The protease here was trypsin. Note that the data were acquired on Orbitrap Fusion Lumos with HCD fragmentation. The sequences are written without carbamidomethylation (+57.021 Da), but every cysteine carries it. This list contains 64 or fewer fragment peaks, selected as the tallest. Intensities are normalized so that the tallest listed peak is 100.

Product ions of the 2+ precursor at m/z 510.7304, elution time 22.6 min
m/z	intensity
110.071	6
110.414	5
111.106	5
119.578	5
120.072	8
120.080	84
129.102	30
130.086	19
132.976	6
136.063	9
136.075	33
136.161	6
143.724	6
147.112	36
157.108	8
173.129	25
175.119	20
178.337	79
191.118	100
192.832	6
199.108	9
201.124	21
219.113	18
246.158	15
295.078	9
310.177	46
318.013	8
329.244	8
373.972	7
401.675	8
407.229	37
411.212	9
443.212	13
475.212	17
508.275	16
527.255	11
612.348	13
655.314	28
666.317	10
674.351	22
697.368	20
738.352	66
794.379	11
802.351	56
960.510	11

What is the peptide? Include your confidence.
AFM[Oxidation]M[Oxidation]TPYK (prob. 99%)

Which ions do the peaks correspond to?
120.080,immonium F
129.102,y1-H2O
130.086,y1-NH3
136.075,immonium Y
147.112,y1
191.118,a2
199.108,int(TP)
219.113,b2
295.078,int(M[Oxidation]M[Oxidation])
310.177,y2
401.675,y6²⁺
407.229,y3
443.212,y7-CH4SO²⁺
475.212,y7²⁺
508.275,y4
655.314,y5
738.352,y6-CH4SO
802.351,y6

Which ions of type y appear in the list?
y1, y2, y3, y4, y5, y6 and y7.

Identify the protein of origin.
Probable aquaporin PIP2-8 (PIP2-8, Q9ZVX8), residues 136 to 143.

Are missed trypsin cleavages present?
No site was missed.

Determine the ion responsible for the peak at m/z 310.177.
The peak at m/z 310.177 is assigned to y2, which represents the last 2 residues (YK), charge 1+.